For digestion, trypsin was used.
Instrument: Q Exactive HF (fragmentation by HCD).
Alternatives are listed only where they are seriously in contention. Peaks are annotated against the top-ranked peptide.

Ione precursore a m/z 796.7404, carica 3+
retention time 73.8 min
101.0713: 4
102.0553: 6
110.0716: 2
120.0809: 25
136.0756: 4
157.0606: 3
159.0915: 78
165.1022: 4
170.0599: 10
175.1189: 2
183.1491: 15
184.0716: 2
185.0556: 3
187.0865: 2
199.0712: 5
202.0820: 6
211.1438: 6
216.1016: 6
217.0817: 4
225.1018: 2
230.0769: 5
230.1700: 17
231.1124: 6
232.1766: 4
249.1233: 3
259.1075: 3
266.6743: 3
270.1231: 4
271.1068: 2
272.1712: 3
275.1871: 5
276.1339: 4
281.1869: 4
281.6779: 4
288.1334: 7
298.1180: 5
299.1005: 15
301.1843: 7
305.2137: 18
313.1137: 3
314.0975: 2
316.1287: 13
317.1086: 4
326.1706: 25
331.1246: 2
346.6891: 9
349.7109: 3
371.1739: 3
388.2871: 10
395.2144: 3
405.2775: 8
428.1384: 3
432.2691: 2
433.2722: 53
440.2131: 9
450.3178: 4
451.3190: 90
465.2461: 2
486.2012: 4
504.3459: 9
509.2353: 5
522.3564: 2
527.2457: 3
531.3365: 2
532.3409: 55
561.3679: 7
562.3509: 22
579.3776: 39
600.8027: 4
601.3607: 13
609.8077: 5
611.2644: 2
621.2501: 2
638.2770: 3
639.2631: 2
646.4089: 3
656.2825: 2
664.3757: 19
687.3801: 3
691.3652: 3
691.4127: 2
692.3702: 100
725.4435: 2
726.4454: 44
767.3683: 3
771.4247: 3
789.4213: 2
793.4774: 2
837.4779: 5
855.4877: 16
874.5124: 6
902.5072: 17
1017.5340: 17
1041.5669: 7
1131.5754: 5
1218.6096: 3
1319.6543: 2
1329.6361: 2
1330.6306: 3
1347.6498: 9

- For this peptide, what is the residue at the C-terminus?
  Lysine [K].

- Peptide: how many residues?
  14 residues in total.

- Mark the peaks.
  y1 = 451.3190, y2 = 579.3776, y3 = 726.4454, y4 = 855.4877, y5 = 1041.5669, b1 = 433.2722, b2 = 532.3409, b3 = 692.3702, b4 = 789.4213, b5 = 902.5072, b6 = 1017.5340, b7 = 1131.5754, b8 = 1218.6096, b9 = 1347.6498, y2-H2O = 561.3679, y2-NH3 = 562.3509, y2-NH3^2 = 281.6779, y4-H2O = 837.4779, b9-H2O = 1329.6361, b9-NH3 = 1330.6306, a1 = 405.2775, a2 = 504.3459, a3 = 664.3757, a5 = 874.5124, a9 = 1319.6543, internal-PL-CO = 183.1491, internal-NS-H2O = 184.0716, internal-SE-H2O = 199.0712, internal-NS = 202.0820, internal-PL = 211.1438, internal-SE = 217.0817, internal-DN = 230.0769, internal-FQ = 276.1339, internal-EW-CO = 288.1334, internal-EW-H2O = 298.1180, internal-DNS-H2O = 299.1005, internal-NSE-H2O = 313.1137, internal-EW = 316.1287, internal-DNS = 317.1086, internal-PLD = 326.1706, internal-NSE = 331.1246, internal-C[Carbamidomethyl]PL = 371.1739, internal-PLDN = 440.2131, internal-C[Carbamidomethyl]PLD = 486.2012, internal-PLDNS = 527.2457, internal-PLDNSE = 656.2825, imm. Q = 101.0713, imm. E = 102.0553, imm. F = 120.0809, imm. W = 159.0915, cleaved tag = 305.2137

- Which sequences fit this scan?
  [TMTpro]-QVC[Carbamidomethyl]PLDNSEWEFQK[TMTpro]
Posterior probability: 0.99
Lower-ranked matches: n/a

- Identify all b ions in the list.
  b1, b2, b3, b4, b5, b6, b7, b8 and b9.